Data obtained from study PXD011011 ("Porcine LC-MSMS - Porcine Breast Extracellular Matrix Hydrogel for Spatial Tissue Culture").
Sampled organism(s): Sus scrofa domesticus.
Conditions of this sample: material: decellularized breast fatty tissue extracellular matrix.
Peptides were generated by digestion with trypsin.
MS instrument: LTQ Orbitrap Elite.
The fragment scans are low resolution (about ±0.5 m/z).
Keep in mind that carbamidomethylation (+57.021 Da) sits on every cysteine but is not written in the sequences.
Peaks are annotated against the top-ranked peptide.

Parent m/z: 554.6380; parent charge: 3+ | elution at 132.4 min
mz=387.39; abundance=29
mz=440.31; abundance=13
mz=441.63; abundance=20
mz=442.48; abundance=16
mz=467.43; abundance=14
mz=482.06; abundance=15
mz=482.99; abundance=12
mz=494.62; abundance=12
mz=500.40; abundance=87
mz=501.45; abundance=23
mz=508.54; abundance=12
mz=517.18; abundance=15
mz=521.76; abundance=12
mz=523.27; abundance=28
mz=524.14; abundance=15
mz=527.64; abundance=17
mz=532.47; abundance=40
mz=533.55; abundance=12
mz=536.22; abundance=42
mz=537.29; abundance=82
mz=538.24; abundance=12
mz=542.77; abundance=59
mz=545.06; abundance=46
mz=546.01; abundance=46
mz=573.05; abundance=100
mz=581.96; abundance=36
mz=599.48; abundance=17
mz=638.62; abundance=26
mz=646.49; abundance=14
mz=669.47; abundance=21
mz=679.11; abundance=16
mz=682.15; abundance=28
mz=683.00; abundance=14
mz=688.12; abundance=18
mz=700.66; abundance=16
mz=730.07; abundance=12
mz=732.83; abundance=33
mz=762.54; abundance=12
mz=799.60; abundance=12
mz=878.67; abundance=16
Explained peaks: y3 = 387.39; b9(2+) = 482.06; y4 = 500.40; y4 iso1 = 501.45; b10(2+) = 532.47; y10(2+) = 536.22; b11-H2O(2+) = 573.05; b11(2+) = 581.96; y5 = 599.48; b13-H2O(2+) = 679.11; b13(2+) = 688.12; y6 = 700.66; b7 = 762.54
Peptide: SHYFGGLAETVLVIR (almost certain)
Formula: C77H120N20O21
Calculated mass: 1660.8937 Da
Bond coverage: 7 of 14
Neutral mass: 1660.892 Da
Stretches of unproven order: S1-G5, G6-L7, A8-E9, I14-R15